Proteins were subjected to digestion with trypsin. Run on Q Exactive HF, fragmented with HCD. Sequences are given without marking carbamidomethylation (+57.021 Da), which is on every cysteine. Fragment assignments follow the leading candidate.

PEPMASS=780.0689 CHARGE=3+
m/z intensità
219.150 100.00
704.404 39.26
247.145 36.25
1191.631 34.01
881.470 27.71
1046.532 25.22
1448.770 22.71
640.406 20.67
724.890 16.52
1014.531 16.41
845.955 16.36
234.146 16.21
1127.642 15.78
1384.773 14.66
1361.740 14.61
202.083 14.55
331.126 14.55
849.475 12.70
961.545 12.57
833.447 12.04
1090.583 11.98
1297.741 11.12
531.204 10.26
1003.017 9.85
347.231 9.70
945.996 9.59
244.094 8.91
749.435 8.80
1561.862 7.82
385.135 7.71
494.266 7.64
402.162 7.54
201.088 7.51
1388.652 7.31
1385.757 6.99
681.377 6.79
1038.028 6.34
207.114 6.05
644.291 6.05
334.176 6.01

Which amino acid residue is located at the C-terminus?
K (lysine).

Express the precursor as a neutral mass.
2337.185 Da, the result of (m/z minus 1.00728) times 3.

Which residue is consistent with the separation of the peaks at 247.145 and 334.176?
The peaks are 87.031 apart, matching serine (S) with residue mass 87.032.

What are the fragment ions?
y2 +SK at 234.146; y3 +L at 347.231; y4 +M(+15.99) at 494.266; y6 +PL at 704.404; y7 +E at 833.447; y8 +K at 961.545; y9 +E at 1090.583; y10 +T at 1191.631; y12 +GI at 1361.740; y12²⁺ at 681.377; y13 +S at 1448.770; y13²⁺ at 724.890; y14 +L at 1561.862; y15²⁺ +E at 845.955; y16²⁺ +A at 881.470; y17²⁺ +E at 945.996; y18²⁺ +N at 1003.017; y19²⁺ +S at 1046.532; b2 +VF at 247.145; b3 +S at 334.176; y6-CH4SO at 640.406; y10-CH4SO at 1127.642; y12-CH4SO at 1297.741; y13-CH4SO at 1384.773; y16-CH4SO²⁺ at 849.475; y19-CH4SO²⁺ at 1014.531; y19-NH3²⁺ at 1038.028; a2 at 219.150; EA internal at 201.088; SN internal at 202.083; NE internal at 244.094; SNE internal at 331.126; SNEA internal at 402.162

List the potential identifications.
VFSNEAELSGITEKEPLM(+15.99)LSK
Estimated confidence: near certain
Other candidates: none close

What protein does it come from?
Alpha-1-antitrypsin-like (SERPINA1, A0A452TBW8, Ursus maritimus), residues 338 to 358 (other genes whose proteins hold it: 1).

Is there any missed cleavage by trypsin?
1 (after K14).

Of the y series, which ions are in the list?
y2, y3, y4, y6, y7, y8, y9, y10, y12, y13, y14, y15, y16, y17, y18 and y19.

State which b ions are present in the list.
b2 and b3.